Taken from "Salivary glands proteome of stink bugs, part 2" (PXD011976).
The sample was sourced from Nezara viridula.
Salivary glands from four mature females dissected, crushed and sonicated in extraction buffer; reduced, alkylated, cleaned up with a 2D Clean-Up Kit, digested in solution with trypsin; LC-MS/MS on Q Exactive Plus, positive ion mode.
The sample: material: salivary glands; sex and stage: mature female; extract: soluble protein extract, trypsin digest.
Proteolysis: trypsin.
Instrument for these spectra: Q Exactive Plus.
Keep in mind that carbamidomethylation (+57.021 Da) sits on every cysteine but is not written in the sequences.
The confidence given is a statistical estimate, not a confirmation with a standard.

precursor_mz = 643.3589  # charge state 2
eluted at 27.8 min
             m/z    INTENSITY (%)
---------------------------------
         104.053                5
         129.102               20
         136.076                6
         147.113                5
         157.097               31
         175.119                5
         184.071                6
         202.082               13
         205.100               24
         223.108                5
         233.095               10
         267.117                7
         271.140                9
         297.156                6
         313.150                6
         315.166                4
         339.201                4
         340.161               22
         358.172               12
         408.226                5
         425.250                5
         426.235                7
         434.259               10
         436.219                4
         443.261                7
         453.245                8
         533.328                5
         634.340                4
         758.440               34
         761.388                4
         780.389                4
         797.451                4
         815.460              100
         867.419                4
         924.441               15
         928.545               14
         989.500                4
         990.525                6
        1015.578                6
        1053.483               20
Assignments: y1+ 147.113 | y4+ 434.259 | y5+ 533.328 | y8+ 758.440 | y9+ 815.460 | y10+ 928.545 | y11+ 1015.578 | b2+ 157.097 | b3+ 271.140 | b4+ 358.172 | y9-H2O+ 797.451 | b4-H2O+ 340.161 | b5-H2O+ 453.245 | a2+ 129.102 | internal-NS-H2O 184.071 | internal-NS 202.082 | internal-NSI-H2O 297.156 | internal-NSI 315.166
Possible identities:
#1 GVNSIGPGAVSSLK | 99%
Molecular formula: C55H96N16O19 | Monoisotopic mass: 1284.7038 Da | Precursor mass error: -0.4 ppm | Bond coverage: 8 of 13 | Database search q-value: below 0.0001 | Protein's organism: Nezara viridula | Residues the ladder does not order: G1-V2, P7-A9, S11-L13
Likely co-fragmented peptide: TMEGSFEEISR [z=2] - y1+ 175.119 | b2+ 233.095 | y6+ 780.389 | y7+ 867.419 | y8+ 924.441 | y9+ 1053.483